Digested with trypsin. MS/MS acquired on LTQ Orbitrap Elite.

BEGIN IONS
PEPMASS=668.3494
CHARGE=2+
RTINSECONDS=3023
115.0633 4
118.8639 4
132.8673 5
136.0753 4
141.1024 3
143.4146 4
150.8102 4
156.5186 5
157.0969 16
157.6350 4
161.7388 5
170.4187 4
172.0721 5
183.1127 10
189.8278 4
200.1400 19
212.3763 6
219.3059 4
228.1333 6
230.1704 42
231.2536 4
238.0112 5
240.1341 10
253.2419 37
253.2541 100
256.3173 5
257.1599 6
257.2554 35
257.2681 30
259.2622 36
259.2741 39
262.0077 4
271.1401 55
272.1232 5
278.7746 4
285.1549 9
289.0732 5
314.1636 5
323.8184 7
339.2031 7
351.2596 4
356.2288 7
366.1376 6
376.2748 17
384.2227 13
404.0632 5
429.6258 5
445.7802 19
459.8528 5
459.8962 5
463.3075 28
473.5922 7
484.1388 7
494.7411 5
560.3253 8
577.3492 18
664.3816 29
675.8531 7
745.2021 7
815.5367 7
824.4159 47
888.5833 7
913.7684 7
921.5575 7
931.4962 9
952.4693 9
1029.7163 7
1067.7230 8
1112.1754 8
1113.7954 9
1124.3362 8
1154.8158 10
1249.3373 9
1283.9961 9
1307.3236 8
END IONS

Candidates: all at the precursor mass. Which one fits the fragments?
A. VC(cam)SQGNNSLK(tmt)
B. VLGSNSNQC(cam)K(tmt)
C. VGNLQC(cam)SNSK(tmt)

C, that is, VGNLQC(cam)SNSK(tmt). Matched b and y ions stand at 1 for A, 1 for B and 9 for C.

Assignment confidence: firm, 99%
Fragment ions: y1 +K(tmt) = 376.2748, y2 +S = 463.3075, y3 +N = 577.3492, y4 +S = 664.3816, y5 +C(cam) = 824.4159, y6 +Q = 952.4693, b2 +VG = 157.0969, b3 +N = 271.1401, b4 +L = 384.2227, y3-NH3 = 560.3253, a4 = 356.2288, internal GNL = 285.1549, cleaved tag = 230.1704